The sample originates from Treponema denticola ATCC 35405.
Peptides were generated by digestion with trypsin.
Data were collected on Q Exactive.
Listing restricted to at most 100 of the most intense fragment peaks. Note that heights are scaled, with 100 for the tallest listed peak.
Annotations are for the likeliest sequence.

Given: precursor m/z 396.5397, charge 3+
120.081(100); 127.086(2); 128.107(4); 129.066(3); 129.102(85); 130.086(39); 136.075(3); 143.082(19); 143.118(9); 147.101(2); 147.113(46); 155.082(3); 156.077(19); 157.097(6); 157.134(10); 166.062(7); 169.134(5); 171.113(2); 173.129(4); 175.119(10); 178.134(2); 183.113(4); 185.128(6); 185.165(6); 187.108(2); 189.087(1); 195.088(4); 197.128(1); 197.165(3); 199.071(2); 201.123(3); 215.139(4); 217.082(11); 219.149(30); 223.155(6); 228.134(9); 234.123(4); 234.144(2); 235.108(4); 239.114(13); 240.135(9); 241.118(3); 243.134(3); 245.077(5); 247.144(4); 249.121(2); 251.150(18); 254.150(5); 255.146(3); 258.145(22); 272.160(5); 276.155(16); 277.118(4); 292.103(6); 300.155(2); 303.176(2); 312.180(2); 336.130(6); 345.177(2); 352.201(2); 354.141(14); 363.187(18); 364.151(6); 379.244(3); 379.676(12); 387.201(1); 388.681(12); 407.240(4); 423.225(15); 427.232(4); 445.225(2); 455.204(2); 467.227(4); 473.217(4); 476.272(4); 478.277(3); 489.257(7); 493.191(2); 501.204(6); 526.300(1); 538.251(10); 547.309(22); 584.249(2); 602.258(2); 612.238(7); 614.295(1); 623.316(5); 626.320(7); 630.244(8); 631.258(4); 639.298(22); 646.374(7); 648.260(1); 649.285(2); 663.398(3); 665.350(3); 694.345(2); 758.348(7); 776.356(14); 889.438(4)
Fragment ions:
120.081 imm F
129.102 y_1-H2O
130.086 y_1-NH3
143.082 b_2
147.113 y_1
228.134 int AGV
258.145 y_2-H2O
276.155 y_2
336.130 int HTD-H2O
352.201 int IHT
354.141 int HTD
364.151 int TDF
379.676 y_6-H2O++
388.681 y_6++
407.240 int GVIH
423.225 y_3
445.225 y_7++
467.227 int IHTD
493.191 int TDFE
538.251 y_4
639.298 y_5
758.348 y_6-H2O
776.356 y_6
889.438 y_7
Matches:
- AAGVIHTDFEK, 99%
Elemental formula: C53H82N14O17
Bonds covered: 8 of 10
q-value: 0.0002
Neutral mass: 1186.597 Da
Probable second peptide in the scan: FVALSEK (2+, m/z 397.23): b_2 247.144, y_3 363.187, y_4 476.272, y_5 547.309, y_6 646.374